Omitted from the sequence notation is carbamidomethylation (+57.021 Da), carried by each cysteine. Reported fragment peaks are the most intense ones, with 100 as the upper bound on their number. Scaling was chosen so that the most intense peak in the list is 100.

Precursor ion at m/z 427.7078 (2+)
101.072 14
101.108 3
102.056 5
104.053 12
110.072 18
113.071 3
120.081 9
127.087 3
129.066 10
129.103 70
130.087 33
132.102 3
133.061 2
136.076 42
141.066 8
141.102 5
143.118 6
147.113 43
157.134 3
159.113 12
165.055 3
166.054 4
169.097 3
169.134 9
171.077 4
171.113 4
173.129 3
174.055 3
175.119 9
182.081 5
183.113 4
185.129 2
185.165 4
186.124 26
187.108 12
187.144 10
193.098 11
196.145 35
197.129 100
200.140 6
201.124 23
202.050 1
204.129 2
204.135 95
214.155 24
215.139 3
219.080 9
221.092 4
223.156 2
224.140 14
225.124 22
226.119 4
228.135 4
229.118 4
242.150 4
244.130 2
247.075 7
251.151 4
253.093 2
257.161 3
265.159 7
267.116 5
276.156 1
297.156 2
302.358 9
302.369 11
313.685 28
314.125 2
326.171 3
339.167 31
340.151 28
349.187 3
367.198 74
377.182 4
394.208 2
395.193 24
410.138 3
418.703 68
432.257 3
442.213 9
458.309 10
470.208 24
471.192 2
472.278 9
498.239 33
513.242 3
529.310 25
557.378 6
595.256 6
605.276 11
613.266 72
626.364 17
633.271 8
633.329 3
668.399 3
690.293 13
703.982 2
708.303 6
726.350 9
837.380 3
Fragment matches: 147.113 = y1 +K; 204.135 = y2 +G; 367.198 = y3 +Y; 498.239 = y4 +M; 613.266 = y5 +D; 726.350 = y6 +L; 242.150 = b2 +QL; 708.303 = b6; 129.103 = y1-H2O; 130.087 = y1-NH3; 186.124 = y2-H2O; 187.108 = y2-NH3; 349.187 = y3-H2O; 595.256 = y5-H2O; 224.140 = b2-H2O; 225.124 = b2-NH3; 339.167 = b3-H2O; 340.151 = b3-NH3; 470.208 = b4-H2O; 471.192 = b4-NH3; 633.271 = b5-H2O; 690.293 = b6-H2O; 101.072 = a1; 214.155 = a2; 418.703 = precursor-H2O²⁺; 193.098 = internal YG-CO; 201.124 = internal LD-CO; 219.080 = internal DM-CO; 221.092 = internal YG; 229.118 = internal LD; 247.075 = internal DM; 410.138 = internal DMY; 101.108 = Imm-K; 104.053 = Imm-M; 136.076 = Imm-Y
Hits:
- QLDMYGK 0.99
Modified residues: none | Elemental formula: C37H59N9O12S | Theoretical neutral mass: 853.4004 Da | Intensity explained: 62% | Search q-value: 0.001 | Observed mass: 853.401 Da

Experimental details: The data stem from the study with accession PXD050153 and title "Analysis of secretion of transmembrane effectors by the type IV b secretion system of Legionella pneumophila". Taxon: Legionella pneumophila. The study asks how transmembrane-domain effectors of Legionella pneumophila are secreted by the type IVb (Dot/Icm) secretion system. Bacterial crude membranes were separated on a sucrose density gradient into 12 fractions, and fractions were analysed by in-gel digestion and LC-MS/MS to profile effector localisation. Some inner membrane samples were urea-extracted before analysis. For digestion, trypsin was used. Mass spectrometer: Q Exactive. Fragmentation method: HCD.